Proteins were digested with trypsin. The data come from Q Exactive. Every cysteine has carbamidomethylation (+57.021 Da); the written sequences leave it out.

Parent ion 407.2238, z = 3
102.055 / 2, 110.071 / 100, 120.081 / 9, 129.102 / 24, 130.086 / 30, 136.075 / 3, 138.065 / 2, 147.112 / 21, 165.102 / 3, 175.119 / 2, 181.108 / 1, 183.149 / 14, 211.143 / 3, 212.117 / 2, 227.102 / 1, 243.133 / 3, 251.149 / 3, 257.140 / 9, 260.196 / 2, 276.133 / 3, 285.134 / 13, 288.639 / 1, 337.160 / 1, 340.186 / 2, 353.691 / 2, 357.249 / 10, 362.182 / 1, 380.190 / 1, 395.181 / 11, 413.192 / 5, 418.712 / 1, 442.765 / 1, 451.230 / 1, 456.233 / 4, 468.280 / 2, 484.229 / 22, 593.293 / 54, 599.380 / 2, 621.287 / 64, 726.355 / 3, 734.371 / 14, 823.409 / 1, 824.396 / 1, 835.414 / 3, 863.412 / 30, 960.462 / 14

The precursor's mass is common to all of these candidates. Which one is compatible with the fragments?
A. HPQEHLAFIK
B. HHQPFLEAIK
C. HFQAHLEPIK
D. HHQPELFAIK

The answer is HFQAHLEPIK, option C.

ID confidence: secure, 99%
Interpreted peaks: 110.071 [imm(H)] | 621.287 [b(5)] | 593.293 [a(5)] | 863.412 [b(7)] | 130.086 [y(1)-NH3] | 129.102 [y(1)-H2O] | 484.229 [b(4)] | 147.112 [y(1)] | 734.371 [b(6)] | 183.149 [int. PI-CO] | 960.462 [b(8)] | 285.134 [b(2)] | 395.181 [b(3)-H2O] | 357.249 [y(3)] | 120.081 [imm(F)] | 257.140 [a(2)] | 413.192 [b(3)] | 456.233 [a(4)] | 211.143 [int. PI] | 835.414 [a(7)] | 243.133 [int. LE] | 276.133 [int. FQ] | 251.149 [int. HL] | 340.186 [int. LEP] | 102.055 [imm(E)] | 599.380 [y(5)] | 260.196 [y(2)] | 468.280 [y(4)-H2O] | 380.190 [int. HLE] | 362.182 [int. HLE-H2O] | 227.102 [int. EP] | 337.160 [int. QAH] | 451.230 [int. AHLE]